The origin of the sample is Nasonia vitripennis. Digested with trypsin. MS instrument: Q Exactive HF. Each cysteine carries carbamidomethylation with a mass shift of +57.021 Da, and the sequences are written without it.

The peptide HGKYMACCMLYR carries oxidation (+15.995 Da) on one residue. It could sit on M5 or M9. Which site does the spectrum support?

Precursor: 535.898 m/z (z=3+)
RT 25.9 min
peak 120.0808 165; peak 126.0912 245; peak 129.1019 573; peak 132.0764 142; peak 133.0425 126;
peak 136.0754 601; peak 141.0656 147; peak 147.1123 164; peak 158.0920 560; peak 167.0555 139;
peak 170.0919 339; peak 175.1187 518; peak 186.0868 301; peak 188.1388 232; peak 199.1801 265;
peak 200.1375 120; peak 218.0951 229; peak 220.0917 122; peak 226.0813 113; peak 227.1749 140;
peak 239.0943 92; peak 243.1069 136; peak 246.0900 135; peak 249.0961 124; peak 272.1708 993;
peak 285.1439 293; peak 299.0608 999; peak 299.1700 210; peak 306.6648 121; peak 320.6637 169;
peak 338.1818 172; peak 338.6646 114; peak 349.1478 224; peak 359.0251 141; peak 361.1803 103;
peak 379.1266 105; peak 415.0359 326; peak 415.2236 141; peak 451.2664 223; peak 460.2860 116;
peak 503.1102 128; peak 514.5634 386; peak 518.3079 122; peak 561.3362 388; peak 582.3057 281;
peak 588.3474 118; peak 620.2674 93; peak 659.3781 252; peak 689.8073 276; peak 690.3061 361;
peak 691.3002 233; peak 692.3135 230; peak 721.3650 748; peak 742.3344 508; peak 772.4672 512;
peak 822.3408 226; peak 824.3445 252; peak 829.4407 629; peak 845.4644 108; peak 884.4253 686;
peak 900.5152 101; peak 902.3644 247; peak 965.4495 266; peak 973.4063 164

The position is M5, as in HGKYM[Oxidation]ACCMLYR. Agreement with y4 at 582.3057, y5 at 742.3344 and y6 at 902.3644 is found for M5 but not for M9.

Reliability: 99%
Explained peaks: [(175.1187, "y1"), (338.1818, "y2"), (451.2664, "y3"), (582.3057, "y4"), (742.3344, "y5"), (902.3644, "y6"), (973.4063, "y7"), (158.0920, "y1-NH3"), (514.5634, "prec-CH4SO^3+"), (133.0425, "imm(C(cam))"), (136.0754, "imm(Y)")]